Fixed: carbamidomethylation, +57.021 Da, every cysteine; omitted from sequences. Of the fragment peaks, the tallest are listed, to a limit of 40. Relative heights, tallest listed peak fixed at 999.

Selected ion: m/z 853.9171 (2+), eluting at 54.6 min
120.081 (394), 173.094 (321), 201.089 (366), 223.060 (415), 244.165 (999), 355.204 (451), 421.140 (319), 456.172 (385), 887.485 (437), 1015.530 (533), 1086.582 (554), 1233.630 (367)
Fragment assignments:
244.165,y2 +PK
887.485,y9
1015.530,y10 +Q
1086.582,y11 +A
1233.630,y12 +F
201.089,b2 +AE
355.204,y3-H2O
456.172,b5-H2O
173.094,a2
120.081,Imm-F
Proposed sequence: AEDGTFAQSGSVALEPK
Posterior probability: 0.90
Elemental formula: C73H115N19O28 | Monoisotopic mass: 1705.8159 Da | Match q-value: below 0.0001 | Protein match: Penicillin-binding protein 2a (pbp2a, A0A0H2ZMF9) | Order taken from the database: A1-E2, D3-T5, S9-E15, P16-K17

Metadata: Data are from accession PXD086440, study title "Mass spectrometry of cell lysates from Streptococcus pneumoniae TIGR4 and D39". The study's record names Streptococcus pneumoniae TIGR4 and Streptococcus pneumoniae D39. Experimental condition: strain: TIGR4; genotype: wild type; material: cell lysate; extract: size-exclusion fractions 4-5, >10 kDa, SDS-PAGE band. Peptides were produced with trypsin as the protease. Acquisition was done on Q Exactive HF.